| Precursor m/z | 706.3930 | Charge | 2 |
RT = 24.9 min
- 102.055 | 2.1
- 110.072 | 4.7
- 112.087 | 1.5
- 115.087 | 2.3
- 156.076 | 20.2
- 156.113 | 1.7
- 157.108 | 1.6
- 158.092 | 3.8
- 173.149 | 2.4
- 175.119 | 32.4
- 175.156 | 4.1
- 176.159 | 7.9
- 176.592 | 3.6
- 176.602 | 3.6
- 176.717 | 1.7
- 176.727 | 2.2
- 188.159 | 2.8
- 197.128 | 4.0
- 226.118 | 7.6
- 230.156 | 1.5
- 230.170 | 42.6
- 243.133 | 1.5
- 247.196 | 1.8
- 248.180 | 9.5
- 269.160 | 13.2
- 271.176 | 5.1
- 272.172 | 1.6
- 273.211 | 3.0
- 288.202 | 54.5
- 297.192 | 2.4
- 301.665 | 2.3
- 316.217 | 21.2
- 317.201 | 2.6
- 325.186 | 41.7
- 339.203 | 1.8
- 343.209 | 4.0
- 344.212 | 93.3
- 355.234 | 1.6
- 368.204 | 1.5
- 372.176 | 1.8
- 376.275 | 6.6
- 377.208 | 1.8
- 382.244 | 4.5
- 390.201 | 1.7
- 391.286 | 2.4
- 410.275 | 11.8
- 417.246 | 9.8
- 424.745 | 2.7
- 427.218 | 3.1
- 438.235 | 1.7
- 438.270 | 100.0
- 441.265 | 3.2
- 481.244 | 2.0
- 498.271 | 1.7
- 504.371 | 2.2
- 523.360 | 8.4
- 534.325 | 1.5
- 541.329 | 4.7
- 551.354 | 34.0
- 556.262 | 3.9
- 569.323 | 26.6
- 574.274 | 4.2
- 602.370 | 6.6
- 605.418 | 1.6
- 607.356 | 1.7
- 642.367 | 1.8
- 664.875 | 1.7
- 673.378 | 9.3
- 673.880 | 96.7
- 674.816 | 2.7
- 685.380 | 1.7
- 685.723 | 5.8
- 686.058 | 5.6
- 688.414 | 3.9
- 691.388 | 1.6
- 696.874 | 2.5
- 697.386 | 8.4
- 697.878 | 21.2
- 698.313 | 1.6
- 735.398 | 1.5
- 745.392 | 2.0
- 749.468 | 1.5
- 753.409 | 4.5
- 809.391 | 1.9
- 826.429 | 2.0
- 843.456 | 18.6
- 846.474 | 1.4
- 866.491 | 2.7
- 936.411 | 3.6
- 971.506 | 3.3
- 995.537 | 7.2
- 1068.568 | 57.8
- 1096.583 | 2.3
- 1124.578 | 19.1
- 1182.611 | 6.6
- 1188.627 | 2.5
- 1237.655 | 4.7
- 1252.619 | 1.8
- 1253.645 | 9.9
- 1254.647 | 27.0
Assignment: (tmt)-NPQPSLEEIR (99%)
Modified residues: a TMT 6/10/11-plex tag on the N-terminus
Molecular formula: C58[13C]4H103N16[15N]O20
Calculated mass: 1410.7670 Da
Error: +3.2 ppm
Share of listed intensity explained: 47%
What each peak is: 102.06: E immonium, 112.09: R-NH3 immonium, 157.11: y1-H2O, 158.09: y1-NH3, 175.12: y1, 226.12: int PQ, 230.17: intact tag, 243.13: int LE, 271.18: y2-NH3, 288.20: y2, 316.22: a1, 344.21: b1, 372.18: int LEE, 417.25: y3, 427.22: int PSLE, 441.27: b2, 541.33: a3, 556.26: int PSLEE, 569.32: b3, 697.39: prec-H2O++, 697.88: prec-NH3++, 735.40: b5-H2O, 753.41: b5, 826.43: y7-NH3, 843.46: y7, 866.49: b6, 971.51: y8, 995.54: b7, 1068.57: y9, 1096.58: a8, 1124.58: b8, 1237.66: b9

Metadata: Sample organism: Oceanidesulfovibrio marinus. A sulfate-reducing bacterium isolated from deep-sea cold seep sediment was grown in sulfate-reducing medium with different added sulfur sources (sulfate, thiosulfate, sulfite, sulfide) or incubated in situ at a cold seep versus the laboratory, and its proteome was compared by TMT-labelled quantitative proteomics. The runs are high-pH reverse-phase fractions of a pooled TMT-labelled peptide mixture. Sample conditions: run type: fraction series; strain: CS1; material: cells. Protease used: trypsin. MS2 spectra: HCD, acquired on Q Exactive Plus.